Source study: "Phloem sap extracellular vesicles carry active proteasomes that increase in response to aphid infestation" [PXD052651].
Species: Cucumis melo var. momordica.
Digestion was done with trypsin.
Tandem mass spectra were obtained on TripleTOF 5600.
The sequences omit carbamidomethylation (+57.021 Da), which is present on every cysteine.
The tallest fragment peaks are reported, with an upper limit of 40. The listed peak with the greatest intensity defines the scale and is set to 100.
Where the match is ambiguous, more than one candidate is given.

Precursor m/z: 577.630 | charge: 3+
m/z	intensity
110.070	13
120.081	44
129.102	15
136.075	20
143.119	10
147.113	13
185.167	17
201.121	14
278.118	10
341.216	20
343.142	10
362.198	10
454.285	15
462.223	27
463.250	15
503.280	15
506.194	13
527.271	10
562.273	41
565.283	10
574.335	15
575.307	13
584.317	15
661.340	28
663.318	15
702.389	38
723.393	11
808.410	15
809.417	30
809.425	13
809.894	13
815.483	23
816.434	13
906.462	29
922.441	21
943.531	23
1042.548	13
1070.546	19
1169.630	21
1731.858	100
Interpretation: LSLRDHSNFVNCLR (confidence 90%)
Mods: only the fixed ones; Theoretical neutral mass: 1729.8682 Da; Cleavages seen: 5 of 13; Precursor neutral mass: 1729.868 Da
Peak labels: 110.070: immonium H, 120.081: immonium F, 201.121: b2, 562.273: y4, 661.340: y5, 808.410: y6, 809.425: b7, 922.441: y7, 1070.546: b9